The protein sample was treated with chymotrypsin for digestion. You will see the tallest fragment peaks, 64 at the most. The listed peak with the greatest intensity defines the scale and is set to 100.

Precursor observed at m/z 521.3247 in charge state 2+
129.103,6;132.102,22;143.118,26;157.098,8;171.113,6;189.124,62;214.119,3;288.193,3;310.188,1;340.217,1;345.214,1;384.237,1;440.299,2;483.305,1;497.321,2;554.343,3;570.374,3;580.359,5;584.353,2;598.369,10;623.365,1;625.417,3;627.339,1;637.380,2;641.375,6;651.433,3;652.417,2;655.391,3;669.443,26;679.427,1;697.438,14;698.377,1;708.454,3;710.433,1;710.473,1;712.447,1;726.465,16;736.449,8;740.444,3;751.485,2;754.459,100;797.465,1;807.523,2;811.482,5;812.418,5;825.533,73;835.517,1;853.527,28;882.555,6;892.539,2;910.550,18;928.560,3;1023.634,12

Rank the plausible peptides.
LGRLGTVGVGL (0.99)

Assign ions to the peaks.
mz,ion
132.102,y1
189.124,y2
288.193,y3
345.214,y4
928.560,y10
171.113,b2
440.299,b4
497.321,b5
598.369,b6
697.438,b7
754.459,b8
853.527,b9
910.550,b10
310.188,b3-17
580.359,b6-18
679.427,b7-18
340.217,b7-18^2
736.449,b8-18
835.517,b9-18
892.539,b10-18
143.118,a2
570.374,a6
669.443,a7
726.465,a8
825.533,a9
882.555,a10
129.103,internal VG-28
157.098,internal VG
214.119,internal GVG
384.237,internal GRLG